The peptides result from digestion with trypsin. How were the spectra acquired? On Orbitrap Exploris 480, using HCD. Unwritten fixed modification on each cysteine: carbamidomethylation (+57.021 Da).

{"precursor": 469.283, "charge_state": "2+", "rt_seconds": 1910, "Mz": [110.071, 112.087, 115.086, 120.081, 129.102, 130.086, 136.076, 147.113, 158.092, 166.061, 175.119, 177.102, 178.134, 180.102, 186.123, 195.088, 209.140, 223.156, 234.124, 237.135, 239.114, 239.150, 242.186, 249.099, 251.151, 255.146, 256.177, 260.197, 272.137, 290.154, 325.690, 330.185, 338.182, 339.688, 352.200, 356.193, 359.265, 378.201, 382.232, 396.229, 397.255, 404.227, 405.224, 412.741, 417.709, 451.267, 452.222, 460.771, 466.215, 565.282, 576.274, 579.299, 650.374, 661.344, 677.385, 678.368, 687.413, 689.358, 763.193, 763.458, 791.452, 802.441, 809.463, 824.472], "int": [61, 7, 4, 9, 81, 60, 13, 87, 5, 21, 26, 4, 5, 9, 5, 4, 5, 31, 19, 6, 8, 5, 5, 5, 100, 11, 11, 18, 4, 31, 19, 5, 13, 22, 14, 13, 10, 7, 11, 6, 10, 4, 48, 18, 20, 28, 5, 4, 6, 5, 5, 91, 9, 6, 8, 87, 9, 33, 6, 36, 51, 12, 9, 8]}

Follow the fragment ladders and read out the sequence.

For precursor m/z 469.283 and charge 2+: neutral mass 936.551 Da.

y ladder, read from the C-terminal end, beginning with water plus a proton (19.018):
y1 147.113: +128.095 = K
y2 260.197: +113.084 = L/I
y3 359.265: +99.068 = V
y 687.413: +328.148 = residues not identified by this step
y 824.472: +137.059 = H
End of the y ladder to MH+: 113.09 = L/I

For the b series, read from the N-terminus and start from a proton (1.007):
b2 251.151: +250.144 = a gap that could be H + L/I
b 579.299: +328.148 = residues not identified by this step
b 678.368: +99.069 = V
b 791.452: +113.084 = L/I
From the last b ion to the whole peptide (MH+ - H2O): 128.10 = K

That gives LH<328.148>VLK; these steps do not settle the rest. L stands for leucine or isoleucine, which have the same mass.

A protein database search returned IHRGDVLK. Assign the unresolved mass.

RGD accounts for the 328.148 gap (calc. 328.150).
Total: 936.550 Da calculated, 936.551 Da from the precursor.

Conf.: 0.98
Fragment matches:
- b(2), 251.151
- b(5), 579.299
- b(6), 678.368
- y(1), 147.113
- y(1)-18, 129.102
- imm. H, 110.071
- y(1)-17, 130.086
- b(7), 791.452
- a(7), 763.458
- b(5)^2, 290.154
- a(2), 223.156
- b(6)^2, 339.688
- y(2), 260.197
- y(7)^2, 412.741
- y(3), 359.265
- y(6), 687.413
- a(6), 650.374
- y(7), 824.472
- imm. R-17, 112.087
- int HRGD, 466.215
- b(6)-17, 661.344
- b(7)^2, 396.229
- y(2)-18, 242.186
- y(7)-17^2, 404.227
- precursor-17^2, 460.771